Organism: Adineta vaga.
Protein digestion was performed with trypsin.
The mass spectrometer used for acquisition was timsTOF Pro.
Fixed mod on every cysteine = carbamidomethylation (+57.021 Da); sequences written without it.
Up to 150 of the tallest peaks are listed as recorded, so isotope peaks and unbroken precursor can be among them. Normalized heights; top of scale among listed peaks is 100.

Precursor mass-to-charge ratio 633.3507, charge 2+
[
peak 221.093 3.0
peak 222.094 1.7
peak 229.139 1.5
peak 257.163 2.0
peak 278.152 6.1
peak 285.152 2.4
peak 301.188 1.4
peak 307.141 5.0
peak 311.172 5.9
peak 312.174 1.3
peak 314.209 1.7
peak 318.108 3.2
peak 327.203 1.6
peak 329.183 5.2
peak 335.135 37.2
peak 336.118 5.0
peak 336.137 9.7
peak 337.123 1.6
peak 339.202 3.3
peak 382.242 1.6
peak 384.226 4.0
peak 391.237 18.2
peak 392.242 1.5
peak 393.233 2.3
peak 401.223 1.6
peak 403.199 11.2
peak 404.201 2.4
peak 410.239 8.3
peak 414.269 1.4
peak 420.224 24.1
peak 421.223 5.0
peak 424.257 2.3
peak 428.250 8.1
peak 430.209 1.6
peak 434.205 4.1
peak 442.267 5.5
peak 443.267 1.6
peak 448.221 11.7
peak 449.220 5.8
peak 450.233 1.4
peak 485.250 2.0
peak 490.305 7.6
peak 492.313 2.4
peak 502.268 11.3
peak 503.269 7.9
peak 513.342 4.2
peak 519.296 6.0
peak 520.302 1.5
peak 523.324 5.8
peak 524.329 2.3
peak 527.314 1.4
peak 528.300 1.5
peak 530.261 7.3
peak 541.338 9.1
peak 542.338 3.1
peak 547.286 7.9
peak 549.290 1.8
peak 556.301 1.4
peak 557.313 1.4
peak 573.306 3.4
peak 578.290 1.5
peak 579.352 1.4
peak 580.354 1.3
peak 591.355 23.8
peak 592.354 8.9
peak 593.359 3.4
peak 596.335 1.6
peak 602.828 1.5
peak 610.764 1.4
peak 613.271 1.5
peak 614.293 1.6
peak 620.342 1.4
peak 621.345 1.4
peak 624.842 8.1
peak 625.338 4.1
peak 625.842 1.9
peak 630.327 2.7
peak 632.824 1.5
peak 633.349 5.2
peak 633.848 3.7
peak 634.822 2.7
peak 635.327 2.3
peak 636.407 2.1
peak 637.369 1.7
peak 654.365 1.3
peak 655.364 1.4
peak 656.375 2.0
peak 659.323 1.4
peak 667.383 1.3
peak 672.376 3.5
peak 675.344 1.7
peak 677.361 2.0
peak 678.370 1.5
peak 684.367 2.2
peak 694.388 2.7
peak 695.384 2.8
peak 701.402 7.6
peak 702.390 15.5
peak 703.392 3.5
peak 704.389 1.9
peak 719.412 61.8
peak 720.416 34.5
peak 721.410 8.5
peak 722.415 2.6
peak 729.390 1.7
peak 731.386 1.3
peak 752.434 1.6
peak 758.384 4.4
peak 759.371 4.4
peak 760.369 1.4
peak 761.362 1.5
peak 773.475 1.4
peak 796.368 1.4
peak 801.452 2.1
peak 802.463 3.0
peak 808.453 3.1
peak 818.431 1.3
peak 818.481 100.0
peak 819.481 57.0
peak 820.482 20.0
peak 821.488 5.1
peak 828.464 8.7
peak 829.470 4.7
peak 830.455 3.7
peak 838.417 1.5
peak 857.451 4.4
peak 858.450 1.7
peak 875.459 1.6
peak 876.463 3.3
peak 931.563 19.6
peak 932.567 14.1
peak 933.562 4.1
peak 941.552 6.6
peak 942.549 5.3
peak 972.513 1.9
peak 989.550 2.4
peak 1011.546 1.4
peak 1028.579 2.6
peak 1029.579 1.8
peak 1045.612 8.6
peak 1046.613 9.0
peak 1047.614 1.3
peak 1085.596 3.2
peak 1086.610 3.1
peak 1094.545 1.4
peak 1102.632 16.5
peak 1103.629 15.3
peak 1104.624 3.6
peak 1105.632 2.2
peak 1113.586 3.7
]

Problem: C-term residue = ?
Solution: K, lysine.

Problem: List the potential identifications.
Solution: YGNIVQTVIMK
Confidence: high, 99%
Not ruled out: nothing close

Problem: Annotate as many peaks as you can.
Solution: 221.093 (b2) | 278.152 (y2) | 307.141 (a3) | 311.172 (internal VQT-H2O) | 312.174 (internal VQT-H2O+i) | 314.209 (internal TVI) | 318.108 (b3-NH3) | 327.203 (internal NIV) | 329.183 (internal VQT) | 335.135 (b3) | 336.137 (b3+i) | 384.226 (internal GNIV) | 391.237 (y3) | 392.242 (y3+i) | 401.223 (y7-NH3²⁺) | 420.224 (a4) | 428.250 (internal VQTV) | 430.209 (b4-H2O) | 442.267 (internal IVQT) | 443.267 (internal IVQT+i) | 448.221 (b4) | 449.220 (b4+i) | 490.305 (y4) | 519.296 (a5) | 520.302 (a5+i) | 530.261 (b5-NH3) | 547.286 (b5) | 591.355 (y5) | 592.354 (y5+i) | 593.359 (y5+2i) | 624.842 (prec-NH3²⁺) | 625.338 (prec-NH3²⁺+i) | 625.842 (prec-NH3²⁺+2i) | 633.349 (prec²⁺) | 633.848 (prec²⁺+i) | 675.344 (b6) | 701.402 (y6-H2O) | 702.390 (y6-NH3) | 703.392 (y6-NH3+i) | 704.389 (y6-NH3+2i) | 719.412 (y6) | 720.416 (y6+i) | 758.384 (b7-H2O) | 759.371 (b7-NH3) | 760.369 (b7-NH3+i) | 801.452 (y7-NH3) | 818.481 (y7) | 819.481 (y7+i) | 820.482 (y7+2i) | 821.488 (y7+3i) | 857.451 (b8-H2O) | 858.450 (b8-H2O+i) | 875.459 (b8) | 931.563 (y8) | 932.567 (y8+i) | 1028.579 (y9-NH3) | 1029.579 (y9-NH3+i) | 1045.612 (y9) | 1046.613 (y9+i) | 1047.614 (y9+2i) | 1085.596 (y10-NH3) | 1102.632 (y10) | 1103.629 (y10+i) | 1104.624 (y10+2i) | 1105.632 (y10+3i)

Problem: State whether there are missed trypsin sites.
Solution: None present.

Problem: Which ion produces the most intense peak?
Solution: The peak at m/z 818.481 is assigned to y7, which represents the last 7 residues (VQTVIMK), charge 1+.